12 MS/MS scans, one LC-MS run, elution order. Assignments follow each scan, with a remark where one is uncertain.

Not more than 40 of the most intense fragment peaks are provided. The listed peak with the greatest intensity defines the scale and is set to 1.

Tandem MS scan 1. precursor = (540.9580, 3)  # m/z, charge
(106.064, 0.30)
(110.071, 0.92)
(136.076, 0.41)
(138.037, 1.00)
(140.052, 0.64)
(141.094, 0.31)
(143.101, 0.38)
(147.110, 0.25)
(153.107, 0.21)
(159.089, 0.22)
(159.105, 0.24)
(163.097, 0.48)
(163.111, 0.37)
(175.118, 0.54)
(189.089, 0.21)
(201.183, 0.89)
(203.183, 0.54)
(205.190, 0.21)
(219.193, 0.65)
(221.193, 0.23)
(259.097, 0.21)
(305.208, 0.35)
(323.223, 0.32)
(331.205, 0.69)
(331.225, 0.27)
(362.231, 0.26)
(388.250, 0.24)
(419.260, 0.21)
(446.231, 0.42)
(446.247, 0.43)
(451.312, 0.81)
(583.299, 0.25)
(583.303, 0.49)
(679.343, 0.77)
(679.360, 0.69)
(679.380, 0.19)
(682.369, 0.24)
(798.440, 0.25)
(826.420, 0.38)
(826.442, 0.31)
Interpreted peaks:
* 175.118 = y1
* 331.205 = y3
* 446.231 = y4
* 583.299 = y5
* 682.369 = y6
* 679.360 = b4
* 826.420 = b5
* 110.071 = imm(H)
Possible peptides:
1. (itraq8)-TSGEFLVHN(deam)GVR, 0.99
Calculated monoisotopic mass: 1619.8574 Da
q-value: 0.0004
Neutral mass: 1619.852 Da
Stretches of unproven order: T1-E4, G10-V11

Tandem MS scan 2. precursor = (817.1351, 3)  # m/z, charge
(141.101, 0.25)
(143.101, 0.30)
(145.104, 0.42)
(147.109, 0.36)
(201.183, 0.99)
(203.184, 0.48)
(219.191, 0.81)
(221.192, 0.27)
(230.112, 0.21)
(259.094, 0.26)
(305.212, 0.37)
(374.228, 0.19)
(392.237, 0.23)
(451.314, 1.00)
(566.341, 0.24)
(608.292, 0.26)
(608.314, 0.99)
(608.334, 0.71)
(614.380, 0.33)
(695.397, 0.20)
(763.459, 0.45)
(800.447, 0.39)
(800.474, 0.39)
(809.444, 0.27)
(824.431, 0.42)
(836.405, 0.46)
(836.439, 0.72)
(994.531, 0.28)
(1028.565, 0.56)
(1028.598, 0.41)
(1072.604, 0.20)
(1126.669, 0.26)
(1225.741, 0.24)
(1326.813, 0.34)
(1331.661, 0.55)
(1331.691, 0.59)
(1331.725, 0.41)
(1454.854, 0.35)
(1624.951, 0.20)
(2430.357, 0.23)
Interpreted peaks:
* 451.314 = y1
* 566.341 = y2
* 695.397 = y3
* 824.431 = y4
* 994.531 = y6
* 1126.669 = b8
* 1225.741 = b9
* 1326.813 = b10
* 1454.854 = b11
* 763.459 = b12^2
* 1624.951 = b13
* 305.212 = intact tag
Possible peptides:
1. (itraq8)-VIRPAEVGVTQAVEEDK(itraq8) at M+1, 0.99
Calculated monoisotopic mass: 2447.3845 Da
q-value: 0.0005
Protein match: GrpE protein homolog (Ahy_B07g088717, A0A444YFC0)
Taxon: Arachis hypogaea
Neutral mass: 2448.383 Da (M+1 peak)
Stretches of unproven order: V1-G8

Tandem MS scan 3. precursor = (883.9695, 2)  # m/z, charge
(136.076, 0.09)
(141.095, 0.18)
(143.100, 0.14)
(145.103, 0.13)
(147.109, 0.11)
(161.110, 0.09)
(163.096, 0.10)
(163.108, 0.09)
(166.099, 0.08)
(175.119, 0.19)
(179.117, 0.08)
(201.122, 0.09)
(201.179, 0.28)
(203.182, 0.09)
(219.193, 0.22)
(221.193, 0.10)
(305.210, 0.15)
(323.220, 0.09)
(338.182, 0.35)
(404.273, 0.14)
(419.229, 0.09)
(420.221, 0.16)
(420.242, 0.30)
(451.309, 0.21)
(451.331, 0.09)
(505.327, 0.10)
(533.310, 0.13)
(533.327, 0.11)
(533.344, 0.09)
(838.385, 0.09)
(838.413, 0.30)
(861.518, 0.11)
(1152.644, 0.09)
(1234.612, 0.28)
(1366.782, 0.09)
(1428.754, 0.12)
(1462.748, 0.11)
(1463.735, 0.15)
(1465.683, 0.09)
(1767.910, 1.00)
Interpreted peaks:
* 175.119 = y1
* 338.182 = y2
* 838.413 = y7
* 1234.612 = y11
* 420.242 = b1
* 533.327 = b2
* 505.327 = a2
* 136.076 = imm(Y)
Possible peptides:
1. (itraq8)-DIPIAN(deam)GINTDYR, 0.60
2. something unlisted, 0.40
Neutral mass: 1765.924 Da

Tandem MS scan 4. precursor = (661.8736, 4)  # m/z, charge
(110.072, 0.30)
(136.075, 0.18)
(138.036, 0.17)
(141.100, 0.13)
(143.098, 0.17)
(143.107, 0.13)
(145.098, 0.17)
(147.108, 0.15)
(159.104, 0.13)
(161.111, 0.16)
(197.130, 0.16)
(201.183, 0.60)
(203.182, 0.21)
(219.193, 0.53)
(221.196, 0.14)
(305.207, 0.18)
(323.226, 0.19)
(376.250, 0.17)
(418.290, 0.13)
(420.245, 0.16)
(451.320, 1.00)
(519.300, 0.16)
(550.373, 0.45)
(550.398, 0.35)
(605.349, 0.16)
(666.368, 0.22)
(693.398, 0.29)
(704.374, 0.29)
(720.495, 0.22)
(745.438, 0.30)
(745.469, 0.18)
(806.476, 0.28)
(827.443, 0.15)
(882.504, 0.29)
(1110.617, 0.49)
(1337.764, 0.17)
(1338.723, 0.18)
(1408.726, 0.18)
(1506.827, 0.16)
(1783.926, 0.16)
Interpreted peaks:
* 451.320 = y1
* 720.495 = y4
* 376.250 = b1
* 745.438 = b5
* 882.504 = b6
* 1110.617 = b8
* 605.349 = b9^2
* 1338.723 = b10
* 827.443 = b13^2
* 1408.726 = b11-NH3
* 704.374 = b11-H2O^2
* 1506.827 = b12-H2O
* 110.072 = imm(H)
Possible peptides:
1. (itraq8)-AINAAHVEVESVEN(deam)GVGIVK(itraq8), 0.80
2. (itraq8)-AINAAHVEVESVENGVGIVK(itraq8) at M+1, 0.05
3. something unlisted, 0.15
Protein match: ATP-dependent 6-phosphofructokinase (PFK, A0A445BGX7)
Taxon: Arachis hypogaea
Neutral mass: 2643.465 Da

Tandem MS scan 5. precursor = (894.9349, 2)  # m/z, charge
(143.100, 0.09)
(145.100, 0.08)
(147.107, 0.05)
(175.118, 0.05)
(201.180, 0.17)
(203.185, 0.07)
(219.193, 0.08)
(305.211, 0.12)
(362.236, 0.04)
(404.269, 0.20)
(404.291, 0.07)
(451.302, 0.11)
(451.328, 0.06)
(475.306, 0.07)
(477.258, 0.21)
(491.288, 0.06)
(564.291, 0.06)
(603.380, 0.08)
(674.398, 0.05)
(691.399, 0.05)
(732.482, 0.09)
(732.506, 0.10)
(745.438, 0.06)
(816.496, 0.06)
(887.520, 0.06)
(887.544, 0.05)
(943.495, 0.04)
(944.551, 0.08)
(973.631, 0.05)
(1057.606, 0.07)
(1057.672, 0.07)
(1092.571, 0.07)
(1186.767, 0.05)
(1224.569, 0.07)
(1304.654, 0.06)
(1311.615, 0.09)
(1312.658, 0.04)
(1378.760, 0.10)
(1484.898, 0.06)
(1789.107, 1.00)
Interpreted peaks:
* 175.118 = y1
* 1224.569 = y10
* 1311.615 = y11
* 362.236 = b1
* 477.258 = b2
* 564.291 = b3
* 305.211 = intact tag
Possible peptides:
1. (itraq8)-GDSPEMVEYIGMR at M+1, 0.75
2. something unlisted, 0.25
Neutral mass: 1787.855 Da (M+1 peak)

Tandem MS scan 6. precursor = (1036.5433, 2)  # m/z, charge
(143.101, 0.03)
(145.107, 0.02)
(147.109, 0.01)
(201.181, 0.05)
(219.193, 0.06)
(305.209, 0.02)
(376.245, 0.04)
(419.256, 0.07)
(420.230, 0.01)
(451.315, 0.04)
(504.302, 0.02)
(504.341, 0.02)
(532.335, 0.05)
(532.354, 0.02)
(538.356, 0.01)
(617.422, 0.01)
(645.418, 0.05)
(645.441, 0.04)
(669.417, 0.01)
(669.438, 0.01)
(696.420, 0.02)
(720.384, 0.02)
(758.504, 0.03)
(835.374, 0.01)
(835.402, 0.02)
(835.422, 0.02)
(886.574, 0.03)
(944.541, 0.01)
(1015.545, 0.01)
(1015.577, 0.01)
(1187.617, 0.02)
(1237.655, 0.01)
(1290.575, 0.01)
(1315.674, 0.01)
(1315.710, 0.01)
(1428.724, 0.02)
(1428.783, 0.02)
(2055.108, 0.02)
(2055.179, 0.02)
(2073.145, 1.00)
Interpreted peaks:
* 451.315 = y1
* 669.417 = y3
* 1237.655 = y7
* 376.245 = b1
* 504.302 = b2
* 720.384 = b4
* 835.402 = b5
* 1290.575 = b8
* 305.209 = intact tag
Possible peptides:
1. (itraq8)-AQSEN(deam)YEYLAFK(itraq8), 0.85
2. something unlisted, 0.15
Calculated monoisotopic mass: 2071.0723 Da
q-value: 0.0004
Neutral mass: 2071.072 Da
Stretches of unproven order: S3-E4, Y6-Y8, A10-F11

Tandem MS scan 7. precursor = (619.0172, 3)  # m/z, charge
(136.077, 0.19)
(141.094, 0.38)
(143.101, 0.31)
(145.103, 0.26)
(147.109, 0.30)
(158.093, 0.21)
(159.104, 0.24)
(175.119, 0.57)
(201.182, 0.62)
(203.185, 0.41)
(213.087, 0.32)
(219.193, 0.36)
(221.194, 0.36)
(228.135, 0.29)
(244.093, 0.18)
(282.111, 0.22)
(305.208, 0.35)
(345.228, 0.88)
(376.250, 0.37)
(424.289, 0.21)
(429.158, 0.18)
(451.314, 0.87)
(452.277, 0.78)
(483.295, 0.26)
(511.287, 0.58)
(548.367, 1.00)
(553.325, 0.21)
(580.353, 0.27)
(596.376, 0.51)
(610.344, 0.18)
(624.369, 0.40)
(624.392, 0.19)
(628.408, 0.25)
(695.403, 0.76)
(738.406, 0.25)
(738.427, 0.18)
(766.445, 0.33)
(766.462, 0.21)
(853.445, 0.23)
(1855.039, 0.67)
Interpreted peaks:
* 175.119 = y1
* 345.228 = y3
* 376.250 = b1
* 158.093 = y1-NH3
* 628.408 = b3-NH3
* 1855.039 = prec
* 136.077 = imm(Y)
Possible peptides:
1. (itraq8)-ALRPYFELTN(deam)AVR, 0.40
2. something unlisted, 0.60
Neutral mass: 1854.030 Da

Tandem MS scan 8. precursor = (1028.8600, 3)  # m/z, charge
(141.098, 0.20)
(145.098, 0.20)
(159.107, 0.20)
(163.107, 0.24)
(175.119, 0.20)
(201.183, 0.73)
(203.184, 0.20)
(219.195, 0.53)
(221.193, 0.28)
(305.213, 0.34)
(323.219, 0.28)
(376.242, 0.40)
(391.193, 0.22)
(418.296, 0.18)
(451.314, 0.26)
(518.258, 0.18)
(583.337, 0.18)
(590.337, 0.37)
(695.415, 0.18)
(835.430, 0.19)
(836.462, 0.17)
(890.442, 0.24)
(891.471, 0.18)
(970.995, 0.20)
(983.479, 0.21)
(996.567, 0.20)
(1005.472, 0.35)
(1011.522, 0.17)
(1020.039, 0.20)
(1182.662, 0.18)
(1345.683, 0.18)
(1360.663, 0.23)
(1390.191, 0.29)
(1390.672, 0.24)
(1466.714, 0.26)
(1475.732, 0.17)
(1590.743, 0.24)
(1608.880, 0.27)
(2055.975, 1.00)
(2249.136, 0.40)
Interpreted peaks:
* 175.119 = y1
* 890.442 = y7
* 1005.472 = y8
* 1475.732 = y12
* 1590.743 = y13
* 2249.136 = y16
* 376.242 = b1
* 835.430 = b5
* 305.213 = intact tag
Possible peptides:
1. (itraq8)-AESGWPK(itraq8)EDEILDDSWVQQSR at M+1, 0.90
Calculated monoisotopic mass: 3082.5457 Da
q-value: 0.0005
Neutral mass: 3083.558 Da (M+1 peak)
Stretches of unproven order: E2-W5, P6-E8, E10-D13, S15-S20

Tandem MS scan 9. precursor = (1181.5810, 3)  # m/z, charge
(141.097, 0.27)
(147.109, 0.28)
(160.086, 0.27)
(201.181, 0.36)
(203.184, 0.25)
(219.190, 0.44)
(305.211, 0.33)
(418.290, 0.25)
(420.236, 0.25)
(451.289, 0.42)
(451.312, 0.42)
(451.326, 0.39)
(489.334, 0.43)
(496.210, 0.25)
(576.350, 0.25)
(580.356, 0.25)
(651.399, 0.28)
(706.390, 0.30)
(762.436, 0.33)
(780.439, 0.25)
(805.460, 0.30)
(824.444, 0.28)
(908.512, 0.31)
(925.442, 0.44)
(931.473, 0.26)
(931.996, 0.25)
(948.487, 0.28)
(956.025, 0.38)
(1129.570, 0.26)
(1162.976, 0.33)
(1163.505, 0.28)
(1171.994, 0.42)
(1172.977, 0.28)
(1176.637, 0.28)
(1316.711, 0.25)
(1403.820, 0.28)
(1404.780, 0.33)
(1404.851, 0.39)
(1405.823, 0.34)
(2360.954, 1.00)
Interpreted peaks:
* 451.312 = y1
* 580.356 = y2
* 824.444 = y4
* 489.334 = b2
* 762.436 = b5
* 1176.637 = b8
Possible peptides:
1. (itraq8)-AISEGWLDASFVNPN(deam)GDNGEIQVEDEK(itraq8), 0.25
2. (itraq8)-AISEGWLDASFVNPNGDN(deam)GEIQVEDEK(itraq8), 0.20
3. (itraq8)-AISEGWLDASFVN(deam)PNGDNGEIQVEDEK(itraq8), 0.05
4. something unlisted, 0.50
Neutral mass: 3541.721 Da

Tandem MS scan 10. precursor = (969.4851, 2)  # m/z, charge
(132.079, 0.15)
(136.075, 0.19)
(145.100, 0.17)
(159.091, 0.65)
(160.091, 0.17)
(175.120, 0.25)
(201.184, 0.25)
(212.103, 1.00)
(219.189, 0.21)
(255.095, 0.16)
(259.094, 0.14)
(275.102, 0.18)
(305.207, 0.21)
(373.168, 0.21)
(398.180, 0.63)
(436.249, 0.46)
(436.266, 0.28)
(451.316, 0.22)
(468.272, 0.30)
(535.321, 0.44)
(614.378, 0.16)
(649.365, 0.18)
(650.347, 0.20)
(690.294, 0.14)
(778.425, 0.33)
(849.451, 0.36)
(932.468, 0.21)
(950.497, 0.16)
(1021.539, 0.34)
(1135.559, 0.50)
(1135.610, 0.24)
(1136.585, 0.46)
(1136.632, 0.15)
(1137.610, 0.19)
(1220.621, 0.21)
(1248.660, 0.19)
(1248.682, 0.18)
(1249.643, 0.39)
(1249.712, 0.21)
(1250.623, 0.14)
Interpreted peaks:
* 436.249 = b1
* 535.321 = b2
* 649.365 = b3
* 849.451 = b5
* 950.497 = b6
* 1021.539 = b7
* 1135.559 = b8
* 1248.660 = b9
* 932.468 = b6-H2O
* 398.180 = int. PNW
* 159.091 = imm(W)
Possible peptides:
1. (itraq8)-MVNEATANIPNWWS at M+1, 0.65
2. (itraq8)-MVNEATANIPN(deam)WWS, 0.35
Neutral mass: 1936.956 Da (M+1 peak)

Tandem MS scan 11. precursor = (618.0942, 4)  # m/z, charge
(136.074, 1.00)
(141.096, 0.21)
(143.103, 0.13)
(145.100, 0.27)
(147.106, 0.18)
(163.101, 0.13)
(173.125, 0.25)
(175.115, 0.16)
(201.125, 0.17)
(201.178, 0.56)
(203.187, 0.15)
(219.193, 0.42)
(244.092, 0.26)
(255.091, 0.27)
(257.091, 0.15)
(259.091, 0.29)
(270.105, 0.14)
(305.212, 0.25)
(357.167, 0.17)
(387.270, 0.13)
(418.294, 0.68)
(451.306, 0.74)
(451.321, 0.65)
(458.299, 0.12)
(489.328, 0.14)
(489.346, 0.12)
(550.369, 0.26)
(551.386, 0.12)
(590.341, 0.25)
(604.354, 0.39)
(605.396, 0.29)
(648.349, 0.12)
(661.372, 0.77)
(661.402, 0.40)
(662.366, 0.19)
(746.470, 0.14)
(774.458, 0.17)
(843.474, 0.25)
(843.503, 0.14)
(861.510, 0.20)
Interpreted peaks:
* 451.321 = y1
* 418.294 = b1
* 489.328 = b2
* 604.354 = b3
* 661.372 = b4
* 774.458 = b5
* 861.510 = b6
* 843.474 = b6-H2O
* 244.092 = int. ADG
* 136.074 = imm(Y)
Possible peptides:
1. (itraq8)-LADGISLYSIATDMYVK(itraq8) at M+1, 0.85
2. something unlisted, 0.15
Calculated monoisotopic mass: 2467.3494 Da
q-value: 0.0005
Protein match: DEAD-box ATP-dependent RNA helicase (Ahy_B07g088496, A0A444YEL8)
Taxon: Arachis hypogaea
Neutral mass: 2468.348 Da (M+1 peak)
Stretches of unproven order: L7-V16

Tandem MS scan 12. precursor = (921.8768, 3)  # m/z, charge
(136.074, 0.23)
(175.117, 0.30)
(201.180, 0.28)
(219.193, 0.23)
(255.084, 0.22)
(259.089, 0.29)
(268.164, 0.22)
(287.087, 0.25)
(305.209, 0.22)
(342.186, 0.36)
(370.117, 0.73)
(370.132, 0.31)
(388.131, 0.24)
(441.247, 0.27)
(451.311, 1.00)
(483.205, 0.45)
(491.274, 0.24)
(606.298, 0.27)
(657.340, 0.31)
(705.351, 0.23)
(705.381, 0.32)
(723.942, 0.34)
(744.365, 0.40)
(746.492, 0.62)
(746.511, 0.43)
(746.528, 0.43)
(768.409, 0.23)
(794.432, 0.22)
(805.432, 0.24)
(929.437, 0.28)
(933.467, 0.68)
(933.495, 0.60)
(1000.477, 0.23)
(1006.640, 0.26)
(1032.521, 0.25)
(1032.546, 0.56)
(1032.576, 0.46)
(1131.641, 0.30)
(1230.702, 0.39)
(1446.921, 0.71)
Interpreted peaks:
* 451.311 = y1
* 746.511 = y4
* 1446.921 = y10
* 723.942 = y10^2
* 491.274 = b2
* 606.298 = b3
* 705.381 = b4
* 933.495 = b6
* 1032.546 = b7
* 1131.641 = b8
* 1230.702 = b9
* 342.186 = int. PPF
Possible peptides:
1. (itraq8)-GEDVVEVVVSPPFVFLPVVK(itraq8), 0.99
Calculated monoisotopic mass: 2762.6084 Da
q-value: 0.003
Neutral mass: 2762.609 Da
Stretches of unproven order: G1-E2, V5-E6, P11-L16, P17-V19

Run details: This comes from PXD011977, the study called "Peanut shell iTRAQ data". In terms of species, the sample is from Arachis hypogaea. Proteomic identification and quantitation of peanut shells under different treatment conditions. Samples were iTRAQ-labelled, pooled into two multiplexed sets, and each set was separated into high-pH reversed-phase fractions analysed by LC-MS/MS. Recorded for this sample: run type: fraction series; material: shell; extract: high-pH reversed-phase peptide fraction; itraq channels: mixed treatment conditions. The proteins were cleaved with trypsin. The mass spectrometer was TripleTOF 5600.